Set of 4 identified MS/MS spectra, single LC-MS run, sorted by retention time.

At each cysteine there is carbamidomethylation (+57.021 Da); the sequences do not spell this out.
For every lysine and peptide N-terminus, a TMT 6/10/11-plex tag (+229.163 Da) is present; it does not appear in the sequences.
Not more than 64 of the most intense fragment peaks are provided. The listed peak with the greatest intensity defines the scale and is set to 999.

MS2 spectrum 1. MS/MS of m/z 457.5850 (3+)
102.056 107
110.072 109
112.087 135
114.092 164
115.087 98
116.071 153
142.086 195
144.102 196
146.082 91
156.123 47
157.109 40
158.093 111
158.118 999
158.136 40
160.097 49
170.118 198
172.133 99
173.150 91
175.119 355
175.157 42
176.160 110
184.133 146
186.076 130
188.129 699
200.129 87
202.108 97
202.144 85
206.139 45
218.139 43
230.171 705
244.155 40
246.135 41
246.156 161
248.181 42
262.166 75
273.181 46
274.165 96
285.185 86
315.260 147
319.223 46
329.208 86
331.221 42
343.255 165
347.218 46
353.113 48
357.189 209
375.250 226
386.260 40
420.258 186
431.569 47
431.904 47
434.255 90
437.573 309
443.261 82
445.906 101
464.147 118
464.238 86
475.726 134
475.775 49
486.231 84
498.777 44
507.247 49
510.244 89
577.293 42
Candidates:
#1 LEKEEAR + a calcium ion in place of two protons (+37.947 Da) (site open) | high
Organism: Mus musculus
Interpreted peaks: 102.056 [Imm-E] | 112.087 [Imm-R-NH3] | 157.109 [y1-H2O+] | 158.093 [y1-NH3+] | 175.119 [y1+] | 230.171 [whole tag] | 246.156 [y2+] | 315.260 [a1+] | 343.255 [b1+] | 357.189 [y3-H2O+] | 434.255 [b3++] | 486.231 [y4-H2O+] | 498.777 [b4++] | 510.244 [b2+]

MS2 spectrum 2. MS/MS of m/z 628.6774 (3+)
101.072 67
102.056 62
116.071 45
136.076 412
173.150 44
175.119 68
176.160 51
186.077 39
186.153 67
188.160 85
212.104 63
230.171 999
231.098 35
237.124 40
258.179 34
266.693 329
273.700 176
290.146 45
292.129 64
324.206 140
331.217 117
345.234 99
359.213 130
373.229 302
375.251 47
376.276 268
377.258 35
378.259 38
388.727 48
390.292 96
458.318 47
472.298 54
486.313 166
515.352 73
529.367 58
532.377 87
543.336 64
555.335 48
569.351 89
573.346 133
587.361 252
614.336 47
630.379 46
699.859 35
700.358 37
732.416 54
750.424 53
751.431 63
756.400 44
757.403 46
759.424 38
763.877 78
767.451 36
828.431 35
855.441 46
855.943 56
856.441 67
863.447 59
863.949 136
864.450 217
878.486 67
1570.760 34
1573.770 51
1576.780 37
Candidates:
#1 E[+14.0157]LTYQSE[+14.0157]EDRK | high
Chemical formula: C76[13C]8H136N18[15N]2O28
Calculated monoisotopic mass: 1883.0042 Da
Intensity explained: 61%
Backbone bonds with an ion: 9 of 10
Organism: Mus musculus
Interpreted peaks: 101.072 [Imm-Q] | 102.056 [Imm-E] | 136.076 [Imm-Y] | 230.171 [whole tag] | 231.098 [int(SE[+14.0157])] | 258.179 [y2-NH3++] | 266.693 [y2++] | 292.129 [int(YQ)] | 324.206 [y3++] | 345.234 [a1+] | 373.229 [b1+] | 376.276 [y1+] | 388.727 [y4++] | 458.318 [a2+] | 486.313 [b2+] | 515.352 [y2-NH3+] | 532.377 [y2+] | 569.351 [b3-H2O+] | 587.361 [b3+] | 630.379 [y3-NH3+] | 699.859 [y9++] | 700.358 [y9++ M+1] | 732.416 [b4-H2O+] | 750.424 [b4+] | 756.400 [y10++] | 759.424 [y4-NH3+] | 878.486 [b5+]

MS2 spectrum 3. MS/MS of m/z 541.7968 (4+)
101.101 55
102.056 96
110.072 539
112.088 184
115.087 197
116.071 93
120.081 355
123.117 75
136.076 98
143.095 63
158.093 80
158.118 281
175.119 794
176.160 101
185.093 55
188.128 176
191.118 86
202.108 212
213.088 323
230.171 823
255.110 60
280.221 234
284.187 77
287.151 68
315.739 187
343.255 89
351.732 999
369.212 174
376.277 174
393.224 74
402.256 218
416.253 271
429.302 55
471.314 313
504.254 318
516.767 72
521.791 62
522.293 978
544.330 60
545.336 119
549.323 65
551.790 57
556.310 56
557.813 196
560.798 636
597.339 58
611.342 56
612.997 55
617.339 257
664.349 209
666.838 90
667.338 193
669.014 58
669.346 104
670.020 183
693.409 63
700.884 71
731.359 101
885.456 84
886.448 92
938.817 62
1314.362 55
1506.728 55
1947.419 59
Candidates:
#1 KDEPDAFRELGTGNR via the M+1 peak | very high
Chemical formula: C87[13C]8H153N25[15N]2O30
Calculated monoisotopic mass: 2162.1486 Da
Intensity explained: 58%
Backbone bonds with an ion: 7 of 14
Organism: Mus musculus
Interpreted peaks: 102.056 [Imm-E] | 112.088 [Imm-R-NH3] | 120.081 [Imm-F] | 158.093 [y1-NH3+] | 175.119 [y1+] | 185.093 [int(PD-CO)] | 213.088 [int(PD)] | 230.171 [whole tag] | 351.732 [b2++] | 416.253 [b3++] | 504.254 [y5+] | 516.767 [y9-NH3++] | 522.293 [b5++] | 551.790 [y10-H2O++] | 557.813 [b6++] | 560.798 [y10++] | 617.339 [y6+] | 666.838 [y12++] | 667.338 [y12++ M+1] | 700.884 [b8-NH3++] | 731.359 [y13++] | 885.456 [y8-NH3+]

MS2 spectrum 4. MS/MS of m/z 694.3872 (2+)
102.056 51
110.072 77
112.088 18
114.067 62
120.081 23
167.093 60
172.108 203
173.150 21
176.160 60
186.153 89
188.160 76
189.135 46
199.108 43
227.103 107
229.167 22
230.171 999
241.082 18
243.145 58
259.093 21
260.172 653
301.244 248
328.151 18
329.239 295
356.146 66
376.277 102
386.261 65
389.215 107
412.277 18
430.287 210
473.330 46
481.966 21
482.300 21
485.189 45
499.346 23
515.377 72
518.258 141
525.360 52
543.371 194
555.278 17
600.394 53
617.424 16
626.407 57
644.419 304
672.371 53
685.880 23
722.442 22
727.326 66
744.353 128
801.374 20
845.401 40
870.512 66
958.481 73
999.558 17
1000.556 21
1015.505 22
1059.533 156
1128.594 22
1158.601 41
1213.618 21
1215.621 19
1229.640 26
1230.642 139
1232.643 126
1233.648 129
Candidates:
#1 VTLTPEEEAR[+14.0157] | high
Chemical formula: C57[13C]4H103N14[15N]O21
Calculated monoisotopic mass: 1386.7557 Da
Intensity explained: 76%
Backbone bonds with an ion: 8 of 9
Organism: Mus musculus
Interpreted peaks: 102.056 [Imm-E] | 172.108 [y1-NH3+] | 189.135 [y1+] | 199.108 [int(TP)] | 227.103 [int(PE)] | 230.171 [whole tag] | 241.082 [int(EE-H2O)] | 243.145 [y2-NH3+] | 259.093 [int(EE)] | 260.172 [y2+] | 301.244 [a1+] | 328.151 [int(TPE)] | 329.239 [b1+] | 356.146 [int(PEE)] | 389.215 [y3+] | 412.277 [b2-H2O+] | 430.287 [b2+] | 485.189 [int(PEEE)] | 515.377 [a3+] | 518.258 [y4+] | 525.360 [b3-H2O+] | 543.371 [b3+] | 626.407 [b4-H2O+] | 644.419 [b4+] | 685.880 [precursor-NH3++] | 727.326 [y6-NH3+] | 744.353 [y6+] | 845.401 [y7+] | 870.512 [b6+] | 958.481 [y8+] | 999.558 [b7+] | 1000.556 [b7+ M+1] | 1059.533 [y9+] | 1128.594 [b8+]

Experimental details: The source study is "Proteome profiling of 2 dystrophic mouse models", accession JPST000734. The sample is from Mus musculus. Conditions of this sample: strain: C57BL/6 background; material: tibialis anterior muscle; health: mixed: healthy and Duchenne muscular dystrophy models; time: 80 weeks of age; multiplexed genotypes: wild type, mdx, mdx52 (3 mice each); fraction: IEF fraction 67. Digestion protease: trypsin. Fragment spectra were generated by HCD and measured on Q Exactive.